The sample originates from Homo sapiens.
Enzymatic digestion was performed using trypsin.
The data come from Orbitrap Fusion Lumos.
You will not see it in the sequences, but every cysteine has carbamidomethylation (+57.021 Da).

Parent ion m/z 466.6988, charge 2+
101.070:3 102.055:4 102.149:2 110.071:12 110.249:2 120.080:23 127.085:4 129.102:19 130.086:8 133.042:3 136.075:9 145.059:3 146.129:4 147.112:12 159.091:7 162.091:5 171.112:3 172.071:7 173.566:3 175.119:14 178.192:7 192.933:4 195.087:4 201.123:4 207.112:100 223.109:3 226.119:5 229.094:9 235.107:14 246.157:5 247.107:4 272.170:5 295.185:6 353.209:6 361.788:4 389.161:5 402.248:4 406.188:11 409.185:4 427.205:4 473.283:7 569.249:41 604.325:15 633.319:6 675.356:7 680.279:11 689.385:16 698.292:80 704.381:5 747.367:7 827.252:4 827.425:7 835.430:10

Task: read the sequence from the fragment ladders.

Precursor neutral mass is 931.383 Da (m/z 466.6988, charge state 2+).

Stepping through the y ions from the C-terminus, beginning from water plus a proton (19.018):
y1 175.119: +156.101 = R
y2 246.157: +71.038 = A
y3 406.188: +160.031 = C(+57.02)
y4 569.249: +163.061 = Y
y5 698.292: +129.043 = E
Interval from the last y ion to the full peptide (MH+): 234.10 = a gap (could be A + Y, or F + S, or H + P, in either order)

Putting the steps together: [gap 234.10]EYCAR. This is not a full sequence.

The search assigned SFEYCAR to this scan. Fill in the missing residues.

SF accounts for the 234.10 gap (calc. 234.100).
Whole peptide: calculated 931.386 Da, measured 931.383.

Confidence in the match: confident
Ions assigned: 175.119 is y1, 246.157 is y2, 406.188 is y3, 569.249 is y4, 698.292 is y5, 235.107 is b2, 389.161 is y3-NH3, 680.279 is y5-H2O, 207.112 is a2, 102.055 is Imm-E, 120.080 is Imm-F, 133.042 is Imm-C(cam), 136.075 is Imm-Y